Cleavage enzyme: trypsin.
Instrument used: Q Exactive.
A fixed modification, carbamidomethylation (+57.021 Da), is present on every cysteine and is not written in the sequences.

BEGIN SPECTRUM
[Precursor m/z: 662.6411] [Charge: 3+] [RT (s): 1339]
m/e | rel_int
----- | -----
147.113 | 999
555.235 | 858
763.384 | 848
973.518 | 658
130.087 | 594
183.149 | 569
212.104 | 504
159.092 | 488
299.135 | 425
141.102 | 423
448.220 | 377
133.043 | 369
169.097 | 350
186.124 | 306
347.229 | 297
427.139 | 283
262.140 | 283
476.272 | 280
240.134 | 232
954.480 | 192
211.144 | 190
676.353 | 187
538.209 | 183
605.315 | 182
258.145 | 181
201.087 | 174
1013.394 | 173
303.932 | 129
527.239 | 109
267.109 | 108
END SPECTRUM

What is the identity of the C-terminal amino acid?
It is lysine (K).

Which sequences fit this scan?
{"KCEHPNSCPLSAEESIK": 0.99}

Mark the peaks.
y1-NH3: 130.09
C(cam) immonium: 133.04
y1: 147.11
internal PL-CO: 183.15
internal AE: 201.09
internal PL: 211.14
internal PN: 212.10
internal EH: 267.11
internal PNS: 299.14
y3: 347.23
internal CEH: 427.14
y4: 476.27
a4: 527.24
b4-NH3: 538.21
b4: 555.24
y5: 605.32
y6: 676.35
y7: 763.38
y9: 973.52
b8: 1013.39

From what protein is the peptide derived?
Integrin beta-like protein 1 (ITGBL1, A0A9L0SZM1), residues 309 to 325.

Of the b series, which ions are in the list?
b4 and b8.

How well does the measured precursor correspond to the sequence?
The mass error is +1.6 ppm, as the calculated m/z is 662.6400.

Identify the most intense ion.
The identity of the m/z 147.113 peak is y1: the last residue (K), charge 1+.